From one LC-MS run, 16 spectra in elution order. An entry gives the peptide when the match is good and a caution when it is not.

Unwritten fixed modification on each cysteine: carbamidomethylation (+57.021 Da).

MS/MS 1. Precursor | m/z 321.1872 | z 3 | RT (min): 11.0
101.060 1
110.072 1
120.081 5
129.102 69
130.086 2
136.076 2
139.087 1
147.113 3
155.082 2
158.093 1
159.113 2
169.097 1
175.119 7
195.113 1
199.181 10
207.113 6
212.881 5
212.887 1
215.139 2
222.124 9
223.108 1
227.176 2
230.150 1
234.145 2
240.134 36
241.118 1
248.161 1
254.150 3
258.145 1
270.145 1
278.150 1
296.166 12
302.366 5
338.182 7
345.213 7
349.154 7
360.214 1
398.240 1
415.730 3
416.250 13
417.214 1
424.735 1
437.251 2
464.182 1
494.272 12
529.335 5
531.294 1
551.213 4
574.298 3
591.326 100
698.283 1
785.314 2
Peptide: IEKPGVYR [0.99]
PTMs: none | Calculated monoisotopic mass: 960.5393 Da | Precursor mass error: +0.5 ppm | Order not shown by the fragments: none
Annotated peaks:
136.08,imm. Y
155.08,internal PG
158.09,y1-NH3
175.12,y1
215.14,a2
230.15,internal EK-CO
240.13,internal EK-H2O
254.15,b5-H2O++
258.15,internal EK
296.17,y5++
338.18,y2
360.21,y6++
415.73,y7-H2O++
417.21,internal PGVY
424.74,y7++
437.25,y3
494.27,y4
574.30,y5-NH3
591.33,y5

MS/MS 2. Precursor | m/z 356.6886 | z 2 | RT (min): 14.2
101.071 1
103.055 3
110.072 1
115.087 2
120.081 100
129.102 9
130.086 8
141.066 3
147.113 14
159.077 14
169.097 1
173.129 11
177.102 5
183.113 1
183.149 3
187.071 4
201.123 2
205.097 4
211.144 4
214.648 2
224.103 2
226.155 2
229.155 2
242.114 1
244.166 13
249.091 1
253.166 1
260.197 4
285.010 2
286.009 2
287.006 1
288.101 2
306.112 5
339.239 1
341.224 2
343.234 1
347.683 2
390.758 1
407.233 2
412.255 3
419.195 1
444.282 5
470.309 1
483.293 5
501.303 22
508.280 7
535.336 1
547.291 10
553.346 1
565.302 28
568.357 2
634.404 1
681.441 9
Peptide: no confident match

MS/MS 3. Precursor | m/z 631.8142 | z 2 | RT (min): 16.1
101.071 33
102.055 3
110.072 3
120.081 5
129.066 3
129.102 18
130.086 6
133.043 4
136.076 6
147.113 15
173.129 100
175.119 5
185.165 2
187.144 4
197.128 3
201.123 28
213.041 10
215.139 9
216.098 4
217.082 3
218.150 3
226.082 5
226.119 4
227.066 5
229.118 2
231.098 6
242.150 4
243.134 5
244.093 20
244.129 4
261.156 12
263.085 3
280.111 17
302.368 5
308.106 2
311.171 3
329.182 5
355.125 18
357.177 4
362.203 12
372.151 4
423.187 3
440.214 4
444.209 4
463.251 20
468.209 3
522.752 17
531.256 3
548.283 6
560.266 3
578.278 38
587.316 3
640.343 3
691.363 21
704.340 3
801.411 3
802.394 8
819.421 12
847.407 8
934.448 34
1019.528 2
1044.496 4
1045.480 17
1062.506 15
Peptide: SLQDQIDTTNK [0.99]
PTMs: none | Calculated monoisotopic mass: 1261.6150 Da | Precursor mass error: -0.9 ppm | Order not shown by the fragments: S1-L2
Annotated peaks:
101.07,imm. Q
129.10,y1-H2O
130.09,y1-NH3
147.11,y1
173.13,a2
201.12,b2
216.10,internal TN
217.08,internal DT
229.12,internal ID
242.15,internal LQ
244.09,internal QD
244.13,y2-NH3
261.16,y2
311.17,b3-H2O
329.18,b3
357.18,internal LQD
362.20,y3
372.15,internal QDQ
444.21,b4
463.25,y4
522.75,y9-H2O++
560.27,y5-H2O
578.28,y5
691.36,y6
801.41,y7-H2O
802.39,y7-NH3
819.42,y7
934.45,y8
1044.50,y9-H2O
1045.48,y9-NH3
1062.51,y9

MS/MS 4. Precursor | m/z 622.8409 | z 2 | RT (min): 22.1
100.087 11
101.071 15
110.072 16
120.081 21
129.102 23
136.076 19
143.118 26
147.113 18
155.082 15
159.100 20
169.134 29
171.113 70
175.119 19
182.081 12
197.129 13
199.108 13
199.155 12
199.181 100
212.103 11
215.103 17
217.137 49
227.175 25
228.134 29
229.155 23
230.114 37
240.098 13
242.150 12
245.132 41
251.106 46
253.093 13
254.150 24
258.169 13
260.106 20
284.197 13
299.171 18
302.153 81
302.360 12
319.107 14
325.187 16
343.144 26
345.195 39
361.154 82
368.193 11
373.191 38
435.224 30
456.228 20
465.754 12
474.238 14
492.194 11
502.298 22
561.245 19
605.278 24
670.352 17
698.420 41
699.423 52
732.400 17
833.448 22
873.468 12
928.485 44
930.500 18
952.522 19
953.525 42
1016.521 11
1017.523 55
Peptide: unidentified

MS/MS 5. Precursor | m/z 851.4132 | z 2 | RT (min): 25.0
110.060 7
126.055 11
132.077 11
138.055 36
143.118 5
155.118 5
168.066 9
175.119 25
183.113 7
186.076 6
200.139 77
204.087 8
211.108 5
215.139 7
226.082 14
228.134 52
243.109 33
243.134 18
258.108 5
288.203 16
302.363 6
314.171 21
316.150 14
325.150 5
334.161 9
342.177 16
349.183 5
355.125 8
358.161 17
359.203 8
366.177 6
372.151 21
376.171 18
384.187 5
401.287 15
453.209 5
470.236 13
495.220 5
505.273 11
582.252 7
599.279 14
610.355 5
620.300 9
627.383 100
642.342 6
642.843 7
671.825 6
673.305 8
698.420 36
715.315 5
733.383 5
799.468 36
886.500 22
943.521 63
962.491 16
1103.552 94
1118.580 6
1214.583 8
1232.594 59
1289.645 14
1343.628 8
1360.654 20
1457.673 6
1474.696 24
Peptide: unassigned

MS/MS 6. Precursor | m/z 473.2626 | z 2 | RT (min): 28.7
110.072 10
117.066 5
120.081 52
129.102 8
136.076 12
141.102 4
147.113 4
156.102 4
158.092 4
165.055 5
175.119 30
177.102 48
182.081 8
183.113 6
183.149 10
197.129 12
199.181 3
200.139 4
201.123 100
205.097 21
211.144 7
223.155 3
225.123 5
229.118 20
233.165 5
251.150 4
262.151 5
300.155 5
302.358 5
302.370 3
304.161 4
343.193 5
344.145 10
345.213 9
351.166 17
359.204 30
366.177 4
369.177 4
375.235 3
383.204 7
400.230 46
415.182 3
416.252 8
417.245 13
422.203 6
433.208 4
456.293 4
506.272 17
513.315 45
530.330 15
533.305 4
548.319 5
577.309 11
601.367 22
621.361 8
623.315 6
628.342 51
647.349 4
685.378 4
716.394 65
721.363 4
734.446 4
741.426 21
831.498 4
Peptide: GFIDIPQR [0.90]
PTMs: none | Calculated monoisotopic mass: 944.5080 Da | Precursor mass error: +2.8 ppm | Order not shown by the fragments: G1-F2, P6-Q7
Annotated peaks:
120.08,imm. F
158.09,y1-NH3
175.12,y1
177.10,a2
205.10,b2
383.20,y3-NH3
400.23,y3
433.21,b4
513.32,y4
628.34,y5
741.43,y6

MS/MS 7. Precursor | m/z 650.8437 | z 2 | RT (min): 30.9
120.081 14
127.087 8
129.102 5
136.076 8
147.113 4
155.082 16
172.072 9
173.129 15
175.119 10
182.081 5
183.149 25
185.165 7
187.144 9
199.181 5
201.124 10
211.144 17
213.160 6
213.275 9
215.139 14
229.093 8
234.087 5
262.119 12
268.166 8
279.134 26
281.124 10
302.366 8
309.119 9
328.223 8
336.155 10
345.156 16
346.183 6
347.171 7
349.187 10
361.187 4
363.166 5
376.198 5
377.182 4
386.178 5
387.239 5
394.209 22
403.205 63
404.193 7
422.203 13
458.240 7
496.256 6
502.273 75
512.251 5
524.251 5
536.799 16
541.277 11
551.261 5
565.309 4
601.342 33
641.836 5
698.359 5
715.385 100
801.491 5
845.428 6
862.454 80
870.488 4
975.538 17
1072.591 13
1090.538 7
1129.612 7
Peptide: no reliable match

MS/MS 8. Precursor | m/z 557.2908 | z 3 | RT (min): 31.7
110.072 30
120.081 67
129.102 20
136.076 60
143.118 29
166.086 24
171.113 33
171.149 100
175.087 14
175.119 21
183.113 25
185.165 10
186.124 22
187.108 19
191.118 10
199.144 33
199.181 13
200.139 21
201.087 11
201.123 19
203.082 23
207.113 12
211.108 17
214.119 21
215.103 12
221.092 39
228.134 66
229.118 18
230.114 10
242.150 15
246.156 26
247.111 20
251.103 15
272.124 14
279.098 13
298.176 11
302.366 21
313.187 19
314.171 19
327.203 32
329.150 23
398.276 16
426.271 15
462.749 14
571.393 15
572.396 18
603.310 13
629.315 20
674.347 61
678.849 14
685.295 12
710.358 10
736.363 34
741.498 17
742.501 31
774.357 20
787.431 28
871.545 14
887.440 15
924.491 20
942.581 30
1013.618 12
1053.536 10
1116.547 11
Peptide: LNLNVTQLSDHIM(+15.99)R [0.55]
Annotated peaks:
110.07,imm. H
175.12,y1
200.14,a2
211.11,b2-NH3
228.13,b2
710.36,y6-CH4SO
774.36,y6
887.44,y7
1116.55,y9

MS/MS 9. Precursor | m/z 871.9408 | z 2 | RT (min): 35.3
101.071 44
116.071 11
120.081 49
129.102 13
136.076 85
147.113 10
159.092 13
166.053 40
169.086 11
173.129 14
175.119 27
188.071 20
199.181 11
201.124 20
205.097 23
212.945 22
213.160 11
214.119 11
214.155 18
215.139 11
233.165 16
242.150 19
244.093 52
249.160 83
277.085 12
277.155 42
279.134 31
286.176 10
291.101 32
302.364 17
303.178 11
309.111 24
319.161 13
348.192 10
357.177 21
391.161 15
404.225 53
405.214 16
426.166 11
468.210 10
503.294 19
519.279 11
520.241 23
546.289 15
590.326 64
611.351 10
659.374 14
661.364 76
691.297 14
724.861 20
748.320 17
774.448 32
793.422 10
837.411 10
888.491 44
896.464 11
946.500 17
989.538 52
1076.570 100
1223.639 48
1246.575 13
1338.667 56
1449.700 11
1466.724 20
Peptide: unknown

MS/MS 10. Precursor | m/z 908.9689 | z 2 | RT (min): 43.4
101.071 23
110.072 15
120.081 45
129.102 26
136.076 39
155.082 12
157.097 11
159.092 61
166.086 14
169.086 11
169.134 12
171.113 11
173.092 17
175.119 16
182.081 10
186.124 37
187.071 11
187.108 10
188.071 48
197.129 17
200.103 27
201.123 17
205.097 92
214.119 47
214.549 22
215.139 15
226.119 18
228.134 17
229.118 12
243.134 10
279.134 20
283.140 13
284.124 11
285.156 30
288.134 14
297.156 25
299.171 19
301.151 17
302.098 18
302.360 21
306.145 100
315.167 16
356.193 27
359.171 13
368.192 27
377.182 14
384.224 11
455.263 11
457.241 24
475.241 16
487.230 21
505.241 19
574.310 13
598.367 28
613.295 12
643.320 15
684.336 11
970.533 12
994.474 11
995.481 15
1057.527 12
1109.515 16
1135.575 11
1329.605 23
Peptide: none found

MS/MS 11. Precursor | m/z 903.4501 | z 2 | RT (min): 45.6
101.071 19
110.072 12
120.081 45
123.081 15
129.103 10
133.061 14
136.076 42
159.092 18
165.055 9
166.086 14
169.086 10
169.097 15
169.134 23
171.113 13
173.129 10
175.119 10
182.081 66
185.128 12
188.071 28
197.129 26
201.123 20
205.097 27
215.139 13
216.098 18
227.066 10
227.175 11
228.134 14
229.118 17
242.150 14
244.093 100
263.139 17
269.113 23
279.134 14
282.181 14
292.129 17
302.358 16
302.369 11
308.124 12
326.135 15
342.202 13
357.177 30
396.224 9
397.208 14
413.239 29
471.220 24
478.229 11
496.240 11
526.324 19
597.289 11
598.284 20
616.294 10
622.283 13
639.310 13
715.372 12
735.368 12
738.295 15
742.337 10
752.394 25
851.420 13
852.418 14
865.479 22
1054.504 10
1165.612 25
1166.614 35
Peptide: no peptide assigned

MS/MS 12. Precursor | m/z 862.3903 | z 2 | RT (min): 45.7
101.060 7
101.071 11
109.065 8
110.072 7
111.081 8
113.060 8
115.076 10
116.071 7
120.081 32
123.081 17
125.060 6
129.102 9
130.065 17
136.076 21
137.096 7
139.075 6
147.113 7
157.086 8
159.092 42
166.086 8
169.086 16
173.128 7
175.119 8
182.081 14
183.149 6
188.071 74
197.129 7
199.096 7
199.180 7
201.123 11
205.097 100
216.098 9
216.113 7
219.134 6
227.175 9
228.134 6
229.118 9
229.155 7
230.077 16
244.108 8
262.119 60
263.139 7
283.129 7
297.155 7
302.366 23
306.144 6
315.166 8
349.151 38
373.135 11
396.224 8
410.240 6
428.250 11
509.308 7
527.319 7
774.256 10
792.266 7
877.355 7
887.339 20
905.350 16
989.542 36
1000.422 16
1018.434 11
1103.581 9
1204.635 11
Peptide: unknown

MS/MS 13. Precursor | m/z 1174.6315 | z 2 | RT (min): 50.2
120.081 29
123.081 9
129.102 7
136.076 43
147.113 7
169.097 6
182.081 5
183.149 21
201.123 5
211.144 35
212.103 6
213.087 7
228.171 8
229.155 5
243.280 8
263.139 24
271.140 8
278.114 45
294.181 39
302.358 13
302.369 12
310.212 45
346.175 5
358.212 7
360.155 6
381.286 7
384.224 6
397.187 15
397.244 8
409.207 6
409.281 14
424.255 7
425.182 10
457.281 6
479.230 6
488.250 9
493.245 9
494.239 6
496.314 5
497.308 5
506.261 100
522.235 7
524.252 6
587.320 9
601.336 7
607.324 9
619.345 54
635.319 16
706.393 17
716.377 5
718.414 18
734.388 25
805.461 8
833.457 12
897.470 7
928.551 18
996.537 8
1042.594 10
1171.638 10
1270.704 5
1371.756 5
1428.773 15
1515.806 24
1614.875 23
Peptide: no confident match

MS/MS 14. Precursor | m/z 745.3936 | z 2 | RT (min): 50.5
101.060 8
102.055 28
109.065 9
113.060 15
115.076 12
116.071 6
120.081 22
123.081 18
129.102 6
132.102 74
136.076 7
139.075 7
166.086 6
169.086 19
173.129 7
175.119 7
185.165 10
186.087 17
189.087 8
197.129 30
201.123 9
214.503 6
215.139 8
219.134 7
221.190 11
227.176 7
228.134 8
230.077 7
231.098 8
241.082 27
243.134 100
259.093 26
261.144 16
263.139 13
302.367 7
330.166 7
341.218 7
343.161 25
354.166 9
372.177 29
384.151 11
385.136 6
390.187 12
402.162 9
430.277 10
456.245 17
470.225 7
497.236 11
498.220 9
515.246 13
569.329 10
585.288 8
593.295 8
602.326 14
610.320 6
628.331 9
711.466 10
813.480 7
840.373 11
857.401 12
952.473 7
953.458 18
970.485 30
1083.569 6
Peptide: unassigned

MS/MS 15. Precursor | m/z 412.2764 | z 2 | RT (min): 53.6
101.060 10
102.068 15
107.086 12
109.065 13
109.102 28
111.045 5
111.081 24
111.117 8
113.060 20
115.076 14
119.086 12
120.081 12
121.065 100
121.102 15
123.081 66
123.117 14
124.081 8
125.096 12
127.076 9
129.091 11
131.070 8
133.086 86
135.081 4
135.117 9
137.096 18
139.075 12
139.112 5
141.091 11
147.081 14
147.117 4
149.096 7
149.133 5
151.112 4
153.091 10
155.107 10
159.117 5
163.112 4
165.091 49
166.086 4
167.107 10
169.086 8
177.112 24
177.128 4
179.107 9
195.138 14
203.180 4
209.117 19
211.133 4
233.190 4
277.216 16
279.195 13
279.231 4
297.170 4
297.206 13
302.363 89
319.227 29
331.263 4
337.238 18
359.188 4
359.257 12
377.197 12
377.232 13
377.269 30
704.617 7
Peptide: not identified

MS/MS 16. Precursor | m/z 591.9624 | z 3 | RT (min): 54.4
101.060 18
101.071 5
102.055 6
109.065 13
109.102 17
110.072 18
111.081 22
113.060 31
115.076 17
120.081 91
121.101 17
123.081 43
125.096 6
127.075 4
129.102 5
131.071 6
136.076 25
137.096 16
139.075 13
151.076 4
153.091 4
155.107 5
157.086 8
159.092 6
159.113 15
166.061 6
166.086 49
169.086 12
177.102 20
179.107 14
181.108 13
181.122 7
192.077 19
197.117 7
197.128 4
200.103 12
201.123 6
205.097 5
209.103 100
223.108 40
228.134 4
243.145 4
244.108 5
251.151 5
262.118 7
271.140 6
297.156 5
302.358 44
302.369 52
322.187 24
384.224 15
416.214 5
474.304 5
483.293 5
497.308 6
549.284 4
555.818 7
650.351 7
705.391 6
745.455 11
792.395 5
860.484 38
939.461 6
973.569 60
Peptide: unknown

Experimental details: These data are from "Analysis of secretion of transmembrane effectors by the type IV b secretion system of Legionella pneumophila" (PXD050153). The sample was obtained from Legionella pneumophila. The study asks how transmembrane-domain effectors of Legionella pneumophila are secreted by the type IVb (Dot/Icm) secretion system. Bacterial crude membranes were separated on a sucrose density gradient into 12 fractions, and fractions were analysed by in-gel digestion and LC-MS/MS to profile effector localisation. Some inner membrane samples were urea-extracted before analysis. The protein sample was treated with trypsin for digestion. Spectra from Q Exactive, fragmentation method HCD.